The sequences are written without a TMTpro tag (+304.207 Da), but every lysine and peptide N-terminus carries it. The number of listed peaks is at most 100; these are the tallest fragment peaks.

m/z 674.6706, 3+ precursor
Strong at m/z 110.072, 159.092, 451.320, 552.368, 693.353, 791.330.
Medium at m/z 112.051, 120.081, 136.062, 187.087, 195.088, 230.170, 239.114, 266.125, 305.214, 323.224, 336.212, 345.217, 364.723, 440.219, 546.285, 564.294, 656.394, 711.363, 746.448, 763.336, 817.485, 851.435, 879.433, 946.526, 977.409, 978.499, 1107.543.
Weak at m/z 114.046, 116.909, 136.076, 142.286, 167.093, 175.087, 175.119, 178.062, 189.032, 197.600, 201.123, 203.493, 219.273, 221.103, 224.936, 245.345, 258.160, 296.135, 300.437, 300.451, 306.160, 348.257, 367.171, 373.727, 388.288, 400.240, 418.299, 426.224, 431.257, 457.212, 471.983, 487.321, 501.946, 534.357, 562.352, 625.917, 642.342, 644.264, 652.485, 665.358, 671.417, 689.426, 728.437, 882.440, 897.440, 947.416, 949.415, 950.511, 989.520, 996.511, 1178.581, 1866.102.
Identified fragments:
- 110.072: immonium H
- 159.092: immonium W
- 552.368: y2
- 451.320: y1
- 693.353: b4-H3PO4
- 791.330: b4
- 879.433: b5-H3PO4
- 546.285: b3-H3PO4
- 746.448: y4
- 336.212: y3-H2O^2
- 977.409: b5
- 305.214: intact tag
- 120.081: immonium F
- 763.336: a4
- 364.723: y4-H2O^2
- 1107.543: b7-H3PO4
- 817.485: y5
- 978.499: b6-H3PO4
- 946.526: y6
- 195.088: int(GH)
- 345.217: y3^2
- 239.114: int(HT)
- 266.125: int(AGH)
- 167.093: int(GH-CO)
- 949.415: a5
- 689.426: y3
- 373.727: y4^2
- 671.417: y3-H2O
- 644.264: b3
- 728.437: y4-H2O
- 534.357: y2-H2O
- 296.135: int(GHT)
- 221.103: int(HT-H2O)
- 367.171: int(AGHT)
- 1178.581: b8-H3PO4
- 400.240: y5-H2O^2
- 431.257: b2-H3PO4
Proposed peptides:
1. GS[Phospho]DFWVEAGHTK (0.99)
Modifications: phosphorylation on S2
Molecular formula: C76[13C]14H135N18[15N]4O28P
Precursor mass error: -0.3 ppm
Intensity explained: 67%
Backbone bonds with an ion: 9 of 11
Taxon: Homo sapiens

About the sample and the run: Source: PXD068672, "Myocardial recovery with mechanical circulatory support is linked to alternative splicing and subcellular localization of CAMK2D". The sample was taken from Homo sapiens. Sample conditions: material: left ventricular myocardium. The proteins had been digested by trypsin. MS used: Q Exactive HF-X. Fragment m/z values are singly charged equivalents where a charge could be assigned, and as recorded otherwise.